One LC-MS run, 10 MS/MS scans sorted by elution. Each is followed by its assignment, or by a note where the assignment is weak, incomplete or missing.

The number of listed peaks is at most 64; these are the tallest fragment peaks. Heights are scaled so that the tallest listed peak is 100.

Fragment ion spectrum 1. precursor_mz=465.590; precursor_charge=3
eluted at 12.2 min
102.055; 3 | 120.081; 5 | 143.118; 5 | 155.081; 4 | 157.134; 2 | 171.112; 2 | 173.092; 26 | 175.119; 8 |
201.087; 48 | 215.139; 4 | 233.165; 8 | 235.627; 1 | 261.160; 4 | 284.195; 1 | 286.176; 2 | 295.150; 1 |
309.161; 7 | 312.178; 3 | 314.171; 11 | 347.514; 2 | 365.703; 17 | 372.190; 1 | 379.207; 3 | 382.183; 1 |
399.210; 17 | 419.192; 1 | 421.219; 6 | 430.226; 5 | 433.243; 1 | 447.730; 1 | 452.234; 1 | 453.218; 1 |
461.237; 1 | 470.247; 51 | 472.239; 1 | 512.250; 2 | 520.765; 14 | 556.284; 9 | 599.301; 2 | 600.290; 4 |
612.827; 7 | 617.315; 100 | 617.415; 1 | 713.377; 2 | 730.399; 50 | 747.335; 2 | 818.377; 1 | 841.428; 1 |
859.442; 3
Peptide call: GIIAPADNTNRPR - strong, 90%
Modified residues: none; Cleavages seen: 6 of 12; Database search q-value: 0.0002; Precursor neutral mass: 1393.748 Da
Interpreted peaks: 175.12 is y1 +R, 379.21 is y6²⁺, 472.24 is y8²⁺ +AD, 520.77 is y9²⁺ +P, 556.28 is y10²⁺ +A, 612.83 is y11²⁺ +I, 171.11 is b2 +GI, 284.20 is b3 +I, 512.25 is y9-NH3²⁺, 143.12 is a2
Likely interfering peptide: AEIFASHR (2+, m/z 465.74): 201.09 is b2, 312.18 is y2, 314.17 is b3, 399.21 is y3, 461.24 is b4, 470.25 is y4, 617.32 is y5, 730.40 is y6, 859.44 is y7

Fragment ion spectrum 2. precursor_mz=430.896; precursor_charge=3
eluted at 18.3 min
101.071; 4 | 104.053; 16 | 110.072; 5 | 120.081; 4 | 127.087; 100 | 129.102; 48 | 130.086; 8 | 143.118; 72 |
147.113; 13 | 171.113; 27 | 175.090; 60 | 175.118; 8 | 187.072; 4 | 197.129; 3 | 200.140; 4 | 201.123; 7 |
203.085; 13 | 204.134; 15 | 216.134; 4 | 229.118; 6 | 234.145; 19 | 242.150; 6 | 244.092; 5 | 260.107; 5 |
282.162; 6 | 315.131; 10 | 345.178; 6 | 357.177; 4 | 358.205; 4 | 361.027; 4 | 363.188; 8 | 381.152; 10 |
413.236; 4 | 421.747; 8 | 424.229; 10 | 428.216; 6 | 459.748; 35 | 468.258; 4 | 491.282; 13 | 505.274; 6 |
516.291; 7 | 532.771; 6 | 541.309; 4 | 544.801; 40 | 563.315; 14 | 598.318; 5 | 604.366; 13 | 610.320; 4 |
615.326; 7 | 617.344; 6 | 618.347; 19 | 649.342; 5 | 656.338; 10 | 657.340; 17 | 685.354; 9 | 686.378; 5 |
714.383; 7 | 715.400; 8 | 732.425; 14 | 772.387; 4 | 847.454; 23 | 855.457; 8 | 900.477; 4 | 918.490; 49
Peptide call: AMGIADQLKESK - very strong, 99%
Modified residues: none; Cleavages seen: 11 of 11; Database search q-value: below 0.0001; Precursor neutral mass: 1289.666 Da
Interpreted peaks: 147.11 is y1 +K, 234.15 is y2 +S, 363.19 is y3 +E, 491.28 is y4 +K, 604.37 is y5 +L, 732.43 is y6 +Q, 847.45 is y7 +D, 424.23 is y7²⁺, 918.49 is y8 +A, 459.75 is y8²⁺, 516.29 is y9²⁺ +I, 544.80 is y10²⁺ +G, 610.32 is y11²⁺ +M, 203.09 is b2 +AM, 260.11 is b3 +G, 129.10 is y1-H2O, 130.09 is y1-NH3, 216.13 is y2-H2O, 345.18 is y3-H2O, 715.40 is y6-NH3, 358.21 is y6-NH3²⁺, 900.48 is y8-H2O, 175.09 is a2, 143.12 is internal GI-CO, 171.11 is internal GI, 187.07 is internal AD, 242.15 is internal QL, 244.09 is internal DQ, 315.13 is internal ADQ, 357.18 is internal DQL, 428.22 is internal IADQ, 101.07 is immonium Q, 104.05 is immonium M

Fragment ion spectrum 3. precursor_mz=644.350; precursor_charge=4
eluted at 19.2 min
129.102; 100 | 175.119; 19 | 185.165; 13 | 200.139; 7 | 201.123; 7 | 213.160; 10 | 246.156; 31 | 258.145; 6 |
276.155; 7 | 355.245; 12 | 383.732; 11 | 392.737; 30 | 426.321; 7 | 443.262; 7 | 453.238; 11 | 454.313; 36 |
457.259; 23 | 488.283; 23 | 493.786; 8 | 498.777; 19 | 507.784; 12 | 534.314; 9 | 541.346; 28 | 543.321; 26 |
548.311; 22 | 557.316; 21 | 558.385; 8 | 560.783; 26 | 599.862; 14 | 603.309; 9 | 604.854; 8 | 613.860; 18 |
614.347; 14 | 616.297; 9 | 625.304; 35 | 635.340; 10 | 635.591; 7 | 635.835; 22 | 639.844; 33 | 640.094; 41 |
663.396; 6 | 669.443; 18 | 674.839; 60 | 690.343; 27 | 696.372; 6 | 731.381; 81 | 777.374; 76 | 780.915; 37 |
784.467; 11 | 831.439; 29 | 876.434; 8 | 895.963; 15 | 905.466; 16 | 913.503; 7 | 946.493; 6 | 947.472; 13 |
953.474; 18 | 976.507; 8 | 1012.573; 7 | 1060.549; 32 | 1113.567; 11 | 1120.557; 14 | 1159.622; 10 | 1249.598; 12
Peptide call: RVVVSKDETVIVEGSAKSSDIEAR - very strong, 99%
Modified residues: none; Cleavages seen: 19 of 23; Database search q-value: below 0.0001; Precursor neutral mass: 2573.371 Da
Interpreted peaks: 175.12 is y1 +R, 246.16 is y2 +A, 488.28 is y4 +IE, 603.31 is y5 +D, 690.34 is y6 +S, 777.37 is y7 +S, 905.47 is y8 +K, 453.24 is y8²⁺, 976.51 is y9 +A, 1120.56 is y11 +GS, 560.78 is y11²⁺, 1249.60 is y12 +E, 625.30 is y12²⁺, 674.84 is y13²⁺ +V, 731.38 is y14²⁺ +I, 780.92 is y15²⁺ +V, 831.44 is y16²⁺ +T, 895.96 is y17²⁺ +E, 953.47 is y18²⁺ +D, 355.25 is b3 +RVV, 454.31 is b4 +V, 541.35 is b5 +S, 669.44 is b6 +K, 784.47 is b7 +D, 392.74 is b7²⁺, 913.50 is b8 +E, 457.26 is b8²⁺, 507.78 is b9²⁺ +T, 557.32 is b10²⁺ +V, 613.86 is b11²⁺ +I, 663.40 is b12²⁺ +V, 696.37 is b20³⁺, 616.30 is y12-H2O²⁺, 383.73 is b7-H2O²⁺, 498.78 is b9-H2O²⁺, 548.31 is b10-H2O²⁺, 604.85 is b11-H2O²⁺, 426.32 is a4, 639.84 is parent-H2O⁴⁺, 640.09 is parent-NH3⁴⁺, 185.17 is internal VI-CO, 200.14 is internal AK, 201.12 is internal TV, 213.16 is internal VI
Likely interfering peptide: KVLADLAVSDEK (2+, m/z 644.36): 276.16 is y2, 876.43 is y8, 947.47 is y9, 1012.57 is b10, 1060.55 is y10, 1159.62 is y11

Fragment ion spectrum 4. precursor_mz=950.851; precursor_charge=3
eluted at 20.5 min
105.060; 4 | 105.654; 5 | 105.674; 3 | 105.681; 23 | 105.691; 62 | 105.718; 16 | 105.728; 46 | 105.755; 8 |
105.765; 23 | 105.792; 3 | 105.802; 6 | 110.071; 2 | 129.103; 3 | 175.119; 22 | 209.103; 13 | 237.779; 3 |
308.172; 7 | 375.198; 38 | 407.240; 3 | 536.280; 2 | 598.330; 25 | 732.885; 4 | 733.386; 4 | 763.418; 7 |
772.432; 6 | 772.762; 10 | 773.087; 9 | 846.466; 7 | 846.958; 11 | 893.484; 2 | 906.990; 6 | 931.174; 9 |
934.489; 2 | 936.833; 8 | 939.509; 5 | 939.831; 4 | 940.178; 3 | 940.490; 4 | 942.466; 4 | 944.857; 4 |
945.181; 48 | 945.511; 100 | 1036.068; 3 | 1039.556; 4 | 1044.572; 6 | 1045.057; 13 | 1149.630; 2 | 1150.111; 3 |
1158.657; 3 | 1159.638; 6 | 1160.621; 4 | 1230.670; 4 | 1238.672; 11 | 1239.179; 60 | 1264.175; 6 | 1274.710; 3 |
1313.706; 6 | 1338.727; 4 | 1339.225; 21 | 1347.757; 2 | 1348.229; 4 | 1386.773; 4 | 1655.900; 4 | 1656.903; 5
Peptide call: AHVVEARPGLEVKPGDRVHLSIDAER - strong, 90%
Modified residues: none; Cleavages seen: 12 of 25; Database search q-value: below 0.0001; Precursor neutral mass: 2849.531 Da
Interpreted peaks: 175.12 is y1 +R, 375.20 is y3 +AE, 940.49 is y8, 1039.56 is y9 +V, 598.33 is y10²⁺ +R, 732.89 is y13²⁺ +PGD, 846.47 is y15²⁺ +VK, 1044.57 is y19²⁺, 209.10 is b2 +AH, 308.17 is b3 +V, 407.24 is b4 +V, 536.28 is b5 +E, 763.42 is b7 +AR, 1159.64 is b11, 1386.77 is b13 +VK, 1655.90 is b16 +PGD, 1238.67 is b23²⁺, 1338.73 is b25²⁺ +AE, 1036.07 is y19-NH3²⁺, 1149.63 is y21-NH3²⁺, 944.86 is parent-H2O³⁺, 945.18 is parent-NH3³⁺, 110.07 is immonium H, 733.39 is y13²⁺ isotope, 945.51 is parent-NH3³⁺ isotope, 1656.90 is b16 isotope

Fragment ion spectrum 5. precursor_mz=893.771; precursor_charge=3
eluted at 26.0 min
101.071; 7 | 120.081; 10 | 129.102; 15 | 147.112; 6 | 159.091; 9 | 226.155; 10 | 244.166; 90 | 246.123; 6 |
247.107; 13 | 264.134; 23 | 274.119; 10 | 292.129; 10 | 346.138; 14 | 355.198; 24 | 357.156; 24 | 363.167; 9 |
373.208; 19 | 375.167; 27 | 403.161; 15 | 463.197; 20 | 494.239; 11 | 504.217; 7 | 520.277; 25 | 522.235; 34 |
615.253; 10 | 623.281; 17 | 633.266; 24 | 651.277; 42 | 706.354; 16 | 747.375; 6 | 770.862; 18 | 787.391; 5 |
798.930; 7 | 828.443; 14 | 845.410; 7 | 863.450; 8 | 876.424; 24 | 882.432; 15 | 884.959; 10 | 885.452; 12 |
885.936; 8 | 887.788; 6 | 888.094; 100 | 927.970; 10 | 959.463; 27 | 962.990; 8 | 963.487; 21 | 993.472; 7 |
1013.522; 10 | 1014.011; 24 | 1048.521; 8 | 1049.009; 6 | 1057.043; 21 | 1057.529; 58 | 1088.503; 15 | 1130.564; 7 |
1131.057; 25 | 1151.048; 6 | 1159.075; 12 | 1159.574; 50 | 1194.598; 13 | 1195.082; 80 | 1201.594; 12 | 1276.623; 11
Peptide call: QYAGFSTAEESNAFYRRNLAAGQK - strong, 90%
Modified residues: none; Cleavages seen: 7 of 23; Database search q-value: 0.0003; Precursor neutral mass: 2678.291 Da
Interpreted peaks: 147.11 is y1 +K, 962.99 is y17²⁺, 1013.52 is y18²⁺ +T, 1057.04 is y19²⁺ +S, 1130.56 is y20²⁺ +F, 1159.08 is y21²⁺ +G, 1194.60 is y22²⁺ +A, 292.13 is b2 +QY, 363.17 is b3 +A, 129.10 is y1-H2O, 1048.52 is y19-NH3²⁺, 274.12 is b2-H2O, 346.14 is b3-NH3, 403.16 is b4-NH3, 101.07 is a1, 264.13 is a2, 888.09 is parent-NH3³⁺, 120.08 is immonium F

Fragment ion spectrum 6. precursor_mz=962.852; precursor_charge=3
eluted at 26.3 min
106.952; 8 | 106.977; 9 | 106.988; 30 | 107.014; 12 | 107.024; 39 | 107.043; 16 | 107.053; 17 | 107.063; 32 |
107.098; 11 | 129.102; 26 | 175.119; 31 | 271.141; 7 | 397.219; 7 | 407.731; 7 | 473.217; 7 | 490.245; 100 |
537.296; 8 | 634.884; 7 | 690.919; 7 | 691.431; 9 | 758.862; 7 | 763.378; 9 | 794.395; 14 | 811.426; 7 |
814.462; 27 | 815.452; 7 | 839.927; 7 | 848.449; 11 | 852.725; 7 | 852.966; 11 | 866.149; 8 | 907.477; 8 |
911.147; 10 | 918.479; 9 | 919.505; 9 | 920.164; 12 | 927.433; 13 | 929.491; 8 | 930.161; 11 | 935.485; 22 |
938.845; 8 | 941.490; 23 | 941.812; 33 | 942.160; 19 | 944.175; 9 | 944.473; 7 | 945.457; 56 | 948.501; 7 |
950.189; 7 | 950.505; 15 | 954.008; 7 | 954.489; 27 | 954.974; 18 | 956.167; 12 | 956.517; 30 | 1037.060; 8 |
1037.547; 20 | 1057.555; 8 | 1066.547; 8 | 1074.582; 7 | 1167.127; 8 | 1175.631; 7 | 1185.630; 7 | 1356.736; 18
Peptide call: AAGQQAIVSNREAGYALIKMPSGEIRR - weak, 60%
Precursor neutral mass: 2885.534 Da
Interpreted peaks: 175.12 is y1 +R, 814.46 is y7, 407.73 is y7²⁺, 537.30 is y9²⁺ +KM, 1074.58 is y19²⁺, 794.40 is b16²⁺, 907.48 is b18²⁺ +LI, 1037.06 is b20²⁺ +KM, 1356.74 is b26²⁺

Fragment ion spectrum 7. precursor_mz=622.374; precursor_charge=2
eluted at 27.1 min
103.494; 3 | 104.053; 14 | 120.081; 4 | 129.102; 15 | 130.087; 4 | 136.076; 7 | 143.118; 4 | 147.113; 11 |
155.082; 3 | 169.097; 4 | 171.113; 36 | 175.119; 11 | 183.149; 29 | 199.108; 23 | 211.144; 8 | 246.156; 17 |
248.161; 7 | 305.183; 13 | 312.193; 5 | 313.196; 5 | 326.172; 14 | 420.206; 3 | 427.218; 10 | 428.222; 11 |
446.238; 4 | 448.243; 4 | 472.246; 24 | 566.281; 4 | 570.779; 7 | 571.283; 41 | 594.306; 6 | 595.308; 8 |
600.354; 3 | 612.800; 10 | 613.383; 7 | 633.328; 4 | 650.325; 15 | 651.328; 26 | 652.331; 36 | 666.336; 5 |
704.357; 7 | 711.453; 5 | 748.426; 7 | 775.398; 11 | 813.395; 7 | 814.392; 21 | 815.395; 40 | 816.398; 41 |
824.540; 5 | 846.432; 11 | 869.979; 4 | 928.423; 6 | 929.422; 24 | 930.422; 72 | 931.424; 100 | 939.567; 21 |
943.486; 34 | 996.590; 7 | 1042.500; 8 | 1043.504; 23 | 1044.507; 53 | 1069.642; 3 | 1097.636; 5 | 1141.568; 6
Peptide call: TNIRLLLDGTK - strong, 90%
Modified residues: none; Cleavages seen: 5 of 10; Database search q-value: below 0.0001; Precursor neutral mass: 1242.733 Da
Interpreted peaks: 147.11 is y1 +K, 248.16 is y2 +T, 305.18 is y3 +G, 420.21 is y4 +D, 711.45 is b6, 824.54 is b7 +L, 939.57 is b8 +D, 996.59 is b9 +G, 1097.64 is b10 +T, 129.10 is y1-H2O, 130.09 is y1-NH3, 1069.64 is a10

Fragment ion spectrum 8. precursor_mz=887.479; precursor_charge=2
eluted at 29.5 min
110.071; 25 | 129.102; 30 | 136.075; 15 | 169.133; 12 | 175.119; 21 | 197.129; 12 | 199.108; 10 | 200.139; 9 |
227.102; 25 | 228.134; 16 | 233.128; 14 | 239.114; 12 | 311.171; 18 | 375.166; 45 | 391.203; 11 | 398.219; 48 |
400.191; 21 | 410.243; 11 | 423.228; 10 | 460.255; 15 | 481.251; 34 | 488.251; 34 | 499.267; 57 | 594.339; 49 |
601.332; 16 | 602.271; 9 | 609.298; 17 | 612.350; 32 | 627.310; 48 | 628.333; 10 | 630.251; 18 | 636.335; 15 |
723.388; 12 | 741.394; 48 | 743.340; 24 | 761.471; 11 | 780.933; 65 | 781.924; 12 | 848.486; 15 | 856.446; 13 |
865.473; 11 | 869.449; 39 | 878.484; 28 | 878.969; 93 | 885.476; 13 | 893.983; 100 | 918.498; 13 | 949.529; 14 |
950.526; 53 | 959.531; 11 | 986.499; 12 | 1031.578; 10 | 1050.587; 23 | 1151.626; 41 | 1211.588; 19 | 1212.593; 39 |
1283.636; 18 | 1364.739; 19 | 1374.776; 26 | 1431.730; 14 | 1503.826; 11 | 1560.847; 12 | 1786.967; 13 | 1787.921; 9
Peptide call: NREPVFITVGSLSAQR - moderate, 65%
Precursor neutral mass: 1772.943 Da
Interpreted peaks: 175.12 is y1 +R, 918.50 is y9, 1031.58 is y10 +I, 1374.78 is y13 +PVF, 1503.83 is y14 +E, 400.19 is b3 +NRE, 878.48 is parent-H2O²⁺, 878.97 is parent-NH3²⁺

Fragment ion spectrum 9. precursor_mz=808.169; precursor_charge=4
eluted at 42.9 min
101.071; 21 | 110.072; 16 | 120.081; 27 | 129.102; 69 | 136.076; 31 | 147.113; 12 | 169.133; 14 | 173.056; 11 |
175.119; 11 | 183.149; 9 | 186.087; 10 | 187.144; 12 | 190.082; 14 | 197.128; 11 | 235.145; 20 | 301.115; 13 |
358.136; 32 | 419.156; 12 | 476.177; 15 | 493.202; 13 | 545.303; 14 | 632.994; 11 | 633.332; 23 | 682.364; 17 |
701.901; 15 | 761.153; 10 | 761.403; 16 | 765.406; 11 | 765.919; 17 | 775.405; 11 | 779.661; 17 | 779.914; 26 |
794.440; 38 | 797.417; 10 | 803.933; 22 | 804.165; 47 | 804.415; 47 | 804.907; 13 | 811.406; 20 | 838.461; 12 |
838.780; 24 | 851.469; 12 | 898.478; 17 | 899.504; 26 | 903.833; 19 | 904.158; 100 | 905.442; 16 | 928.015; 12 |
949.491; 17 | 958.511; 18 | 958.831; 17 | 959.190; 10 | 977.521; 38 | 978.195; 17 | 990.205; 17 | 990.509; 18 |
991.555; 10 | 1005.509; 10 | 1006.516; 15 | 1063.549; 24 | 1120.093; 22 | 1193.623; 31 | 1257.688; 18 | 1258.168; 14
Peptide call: DGQGYPVKFLIDYVRFYQTKEHAQQAK - strong, 90%
Modified residues: none; Cleavages seen: 11 of 26; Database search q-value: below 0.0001; Precursor neutral mass: 3228.647 Da
Interpreted peaks: 147.11 is y1 +K, 545.30 is y5, 682.36 is y6 +H, 811.41 is y7 +E, 632.99 is y15³⁺, 1006.52 is y16²⁺ +D, 838.46 is y20³⁺, 903.83 is y22³⁺ +PV, 173.06 is b2 +DG, 301.12 is b3 +Q, 358.14 is b4 +G, 129.10 is y1-H2O, 101.07 is immonium Q, 110.07 is immonium H, 120.08 is immonium F, 136.08 is immonium Y, 633.33 is y15³⁺ isotope

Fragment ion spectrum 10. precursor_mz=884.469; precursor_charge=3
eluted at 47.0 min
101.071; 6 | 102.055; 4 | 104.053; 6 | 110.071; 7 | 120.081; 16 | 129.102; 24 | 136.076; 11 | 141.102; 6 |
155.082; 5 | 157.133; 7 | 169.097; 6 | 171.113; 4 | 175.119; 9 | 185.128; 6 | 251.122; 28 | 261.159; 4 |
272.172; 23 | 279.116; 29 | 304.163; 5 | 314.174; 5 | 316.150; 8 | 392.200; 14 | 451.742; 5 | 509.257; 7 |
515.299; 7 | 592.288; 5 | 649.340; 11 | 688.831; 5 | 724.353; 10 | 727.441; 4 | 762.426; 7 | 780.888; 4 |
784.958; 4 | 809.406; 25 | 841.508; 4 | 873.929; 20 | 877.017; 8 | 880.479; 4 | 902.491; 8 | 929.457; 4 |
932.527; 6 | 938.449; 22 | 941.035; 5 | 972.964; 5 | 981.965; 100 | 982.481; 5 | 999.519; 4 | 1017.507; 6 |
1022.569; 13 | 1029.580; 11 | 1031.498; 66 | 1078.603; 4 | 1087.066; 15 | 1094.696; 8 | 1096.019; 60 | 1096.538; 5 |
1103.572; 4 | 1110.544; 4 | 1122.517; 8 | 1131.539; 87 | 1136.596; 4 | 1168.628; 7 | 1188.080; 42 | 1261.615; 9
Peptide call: SDLYEYQAIDGSSKGPVDLVLLLR - strong, 90%
Modified residues: none; Cleavages seen: 9 of 23; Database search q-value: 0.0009; Precursor neutral mass: 2650.385 Da
Interpreted peaks: 175.12 is y1 +R, 1094.70 is y10, 727.44 is y14²⁺, 784.96 is y15²⁺ +D, 841.51 is y16²⁺ +I, 877.02 is y17²⁺ +A, 941.04 is y18²⁺ +Q, 1022.57 is y19²⁺ +Y, 1168.63 is y21²⁺ +YE, 316.15 is b3 +SDL, 932.53 is y18-NH3²⁺, 101.07 is immonium Q, 102.06 is immonium E, 136.08 is immonium Y

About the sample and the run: The biological source of the sample is Akkermansia muciniphila ATCC BAA-835. Recorded for this sample: strain: MucT (ATCC BAA-835); material: cells; medium: basal medium; treatment: vehicle control; time: 12 h. The proteins were cleaved with trypsin. Instrument: Orbitrap Exploris 480 (fragmentation by HCD).